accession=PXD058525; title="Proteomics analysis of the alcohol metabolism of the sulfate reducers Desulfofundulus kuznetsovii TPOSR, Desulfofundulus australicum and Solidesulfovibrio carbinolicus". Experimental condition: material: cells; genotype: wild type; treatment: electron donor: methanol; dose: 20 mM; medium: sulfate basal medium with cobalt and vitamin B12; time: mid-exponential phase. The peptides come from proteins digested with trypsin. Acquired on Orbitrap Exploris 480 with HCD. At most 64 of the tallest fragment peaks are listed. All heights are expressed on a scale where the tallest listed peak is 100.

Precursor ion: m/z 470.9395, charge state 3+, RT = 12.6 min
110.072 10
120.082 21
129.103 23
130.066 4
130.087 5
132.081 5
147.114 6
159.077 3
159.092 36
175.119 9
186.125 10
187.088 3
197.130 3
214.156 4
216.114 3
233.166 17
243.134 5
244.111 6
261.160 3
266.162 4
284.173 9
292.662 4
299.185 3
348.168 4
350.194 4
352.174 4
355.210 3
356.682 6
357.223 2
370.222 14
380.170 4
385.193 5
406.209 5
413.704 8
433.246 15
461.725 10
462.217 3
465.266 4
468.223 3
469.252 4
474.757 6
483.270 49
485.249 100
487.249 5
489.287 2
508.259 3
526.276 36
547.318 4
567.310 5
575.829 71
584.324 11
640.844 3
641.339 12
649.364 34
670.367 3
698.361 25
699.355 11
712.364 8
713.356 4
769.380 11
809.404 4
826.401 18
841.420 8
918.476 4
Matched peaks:
y1 +R	175.119
y4 +GTR	489.287
y6++ +LH	370.222
y8++ +PE	483.270
y9++ +K	547.318
y10++ +G	575.829
y11++ +F	649.364
y11+++	433.246
b2 +LF	261.160
y8-NH3++	474.757
y10-NH3++	567.310
y11-NH3++	640.844
a2	233.166
parent-NH3+++	465.266
Imm-H	110.072
Imm-F	120.082
Interpretation: LFGKPELHGTRR
Reliability: 0.99
Calculated monoisotopic mass: 1409.7892 Da
Explained intensity: 37%
Cleavages seen: 7 of 11
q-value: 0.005
Measured neutral mass: 1409.797 Da
Residues the ladder does not order: P5-E6, L7-H8, G9-R11
Likely also present: RAAADVGGWGNAHK [z=3] - y1 147.114, y2 284.173, b3 299.185, y3 355.210, y4 469.252, b5 485.249, y5 526.276, b7 641.339, b8 698.361, y7 769.380, y8 826.401